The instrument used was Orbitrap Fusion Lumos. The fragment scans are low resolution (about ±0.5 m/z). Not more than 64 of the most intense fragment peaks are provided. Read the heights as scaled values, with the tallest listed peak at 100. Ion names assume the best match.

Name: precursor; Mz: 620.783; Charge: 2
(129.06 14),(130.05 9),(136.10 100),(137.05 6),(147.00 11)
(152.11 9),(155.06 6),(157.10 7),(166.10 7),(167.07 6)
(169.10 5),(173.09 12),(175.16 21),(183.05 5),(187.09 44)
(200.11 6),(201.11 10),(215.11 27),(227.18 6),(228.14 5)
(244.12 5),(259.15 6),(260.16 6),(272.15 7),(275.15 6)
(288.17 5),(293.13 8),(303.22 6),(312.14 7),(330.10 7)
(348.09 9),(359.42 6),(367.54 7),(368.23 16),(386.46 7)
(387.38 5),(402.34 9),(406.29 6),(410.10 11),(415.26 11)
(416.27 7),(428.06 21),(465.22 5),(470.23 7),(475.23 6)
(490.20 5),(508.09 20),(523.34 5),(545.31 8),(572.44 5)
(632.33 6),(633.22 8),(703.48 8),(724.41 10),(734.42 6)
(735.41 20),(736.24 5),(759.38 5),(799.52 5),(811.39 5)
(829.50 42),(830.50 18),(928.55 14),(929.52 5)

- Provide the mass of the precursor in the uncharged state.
  1239.551 Da, i.e. (m/z − 1.00728) × 2.

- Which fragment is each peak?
  175.16: y1 +R; 303.22: y2 +Q; 545.31: y4 +EL; 703.48: y6 +GT; 215.11: b2 +DV; 157.10: y1-H2O; 829.50: y8-H3PO4; 415.26: y8-H3PO4++; 928.55: y9-H3PO4; 187.09: a2; 830.50: y8-H3PO4 isotope; 929.52: y9-H3PO4 isotope

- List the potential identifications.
  DVVGS(ph)GTELQR, good; or DVVGSGT(ph)ELQR, speculative
Same sequence; the site is what is uncertain.

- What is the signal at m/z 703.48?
  m/z 703.48: y6, the last 6 residues (GTELQR), charge 1+.

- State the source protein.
  BCAS3 microtubule associated cell migration factor (Bcas3, Q8CCN5), residues 873 to 883.

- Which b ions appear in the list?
  b2.